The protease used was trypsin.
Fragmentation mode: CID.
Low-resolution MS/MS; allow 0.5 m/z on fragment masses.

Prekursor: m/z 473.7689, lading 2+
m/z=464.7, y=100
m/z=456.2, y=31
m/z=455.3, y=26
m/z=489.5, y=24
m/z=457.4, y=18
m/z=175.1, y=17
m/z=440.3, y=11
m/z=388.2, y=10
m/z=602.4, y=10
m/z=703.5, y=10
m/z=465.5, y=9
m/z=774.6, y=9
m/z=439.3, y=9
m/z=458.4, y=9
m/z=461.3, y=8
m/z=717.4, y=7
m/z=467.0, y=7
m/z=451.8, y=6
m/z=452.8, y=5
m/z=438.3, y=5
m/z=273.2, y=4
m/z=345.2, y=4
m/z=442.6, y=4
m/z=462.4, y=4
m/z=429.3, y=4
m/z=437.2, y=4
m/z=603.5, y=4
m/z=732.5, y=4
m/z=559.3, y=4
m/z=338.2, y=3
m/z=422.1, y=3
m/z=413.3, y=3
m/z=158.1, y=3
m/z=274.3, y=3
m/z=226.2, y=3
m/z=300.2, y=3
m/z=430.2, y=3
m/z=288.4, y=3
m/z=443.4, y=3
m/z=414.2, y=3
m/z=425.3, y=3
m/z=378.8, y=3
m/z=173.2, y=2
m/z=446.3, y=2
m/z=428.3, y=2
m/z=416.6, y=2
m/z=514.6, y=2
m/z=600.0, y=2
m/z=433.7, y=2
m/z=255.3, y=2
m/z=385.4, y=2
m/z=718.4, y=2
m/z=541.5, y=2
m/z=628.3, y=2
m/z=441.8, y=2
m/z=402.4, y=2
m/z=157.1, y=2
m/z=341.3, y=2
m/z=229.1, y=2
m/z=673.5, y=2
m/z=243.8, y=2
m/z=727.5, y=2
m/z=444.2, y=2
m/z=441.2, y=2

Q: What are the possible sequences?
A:
#1 ATATLTNVR, firm

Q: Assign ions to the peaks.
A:
157.1 → y1-H2O
173.2 → b2
175.1 → y1
226.2 → b3-H2O
345.2 → b4
388.2 → y3
438.3 → y8^2+
440.3 → b5-H2O
441.2 → b5-H2O M+1
458.4 → b5
464.7 → prec-H2O^2+
489.5 → y4
559.3 → b6
602.4 → y5
603.5 → y5 M+1
673.5 → b7
703.5 → y6
774.6 → y7

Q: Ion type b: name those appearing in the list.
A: b2, b4, b5, b6 and b7.

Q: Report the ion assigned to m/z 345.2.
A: Peak m/z 345.2 -> b4: the first 4 residues (ATAT), charge 1+.

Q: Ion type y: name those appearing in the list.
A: y1, y3, y4, y5, y6, y7 and y8.